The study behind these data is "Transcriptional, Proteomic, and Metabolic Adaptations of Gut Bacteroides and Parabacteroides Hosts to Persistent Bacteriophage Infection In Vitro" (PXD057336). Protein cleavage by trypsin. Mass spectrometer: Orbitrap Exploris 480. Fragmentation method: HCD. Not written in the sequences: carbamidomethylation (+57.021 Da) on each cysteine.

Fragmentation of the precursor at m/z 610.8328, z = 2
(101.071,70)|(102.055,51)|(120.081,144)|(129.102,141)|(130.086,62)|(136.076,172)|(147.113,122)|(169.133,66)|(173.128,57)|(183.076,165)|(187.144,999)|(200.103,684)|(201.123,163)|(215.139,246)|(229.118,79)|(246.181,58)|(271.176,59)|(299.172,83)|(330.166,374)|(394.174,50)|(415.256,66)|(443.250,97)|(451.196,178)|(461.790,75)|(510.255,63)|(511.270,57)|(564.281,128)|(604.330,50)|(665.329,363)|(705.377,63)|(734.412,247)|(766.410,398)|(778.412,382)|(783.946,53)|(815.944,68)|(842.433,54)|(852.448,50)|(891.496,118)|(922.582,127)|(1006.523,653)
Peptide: TIDIITLGCSK, probability 0.99
Chemical formula: C52H93N13O18S
Calculated monoisotopic mass: 1219.6482 Da
Share of listed intensity explained: 59%
Bonds covered: 8 of 10
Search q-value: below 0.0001
Residues whose order the peaks leave open: T1-I2, C9-S10
Identified fragments:
mz,ion
147.11,y1
394.17,y3
451.20,y4
564.28,y5
665.33,y6
778.41,y7
891.50,y8
1006.52,y9
215.14,b2
330.17,b3
443.25,b4
129.10,y1-H2O
130.09,y1-NH3
187.14,a2
415.26,a4
201.12,ID-CO internal
229.12,ID internal